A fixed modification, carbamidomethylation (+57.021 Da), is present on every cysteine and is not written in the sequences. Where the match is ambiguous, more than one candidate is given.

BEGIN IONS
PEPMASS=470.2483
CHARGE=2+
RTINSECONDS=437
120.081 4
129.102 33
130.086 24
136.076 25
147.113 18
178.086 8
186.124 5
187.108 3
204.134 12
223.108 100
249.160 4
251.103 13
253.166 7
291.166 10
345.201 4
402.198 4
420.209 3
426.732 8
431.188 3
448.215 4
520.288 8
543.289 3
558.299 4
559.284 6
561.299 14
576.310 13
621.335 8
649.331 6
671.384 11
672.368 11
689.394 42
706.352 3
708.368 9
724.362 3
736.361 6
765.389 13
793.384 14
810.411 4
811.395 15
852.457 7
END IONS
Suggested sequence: SYIRESGK (almost certain, 99%)
Formula: C40H66N12O14 | Calculated mass: 938.4821 Da | Precursor error: -0.1 ppm | Cleavages seen: 7 of 7 | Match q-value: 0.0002 | Species: Mus musculus | Observed mass: 938.482 Da
Annotated peaks: a(2) 223.11 | y(6) 689.39 | y(1)-H2O 129.10 | Imm-Y 136.08 | y(1)-NH3 130.09 | y(1) 147.11 | b(7) 793.38 | b(2) 251.10 | y(5) 576.31 | a(7) 765.39 | y(2) 204.13 | y(6)-NH3 672.37 | y(6)-H2O 671.38 | y(3) 291.17 | a(6) 708.37 | b(4) 520.29 | a(5) 621.34 | y(7)^2 426.73 | y(7) 852.46 | b(6) 736.36 | y(5)-NH3 559.28 | b(5) 649.33 | y(2)-H2O 186.12 | y(5)-H2O 558.30 | y(6)^2 345.20 | y(4)-H2O 402.20 | y(4) 420.21 | y(2)-NH3 187.11

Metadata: Species sampled: Mus musculus. For digestion, trypsin was used. Fragmentation mode: HCD.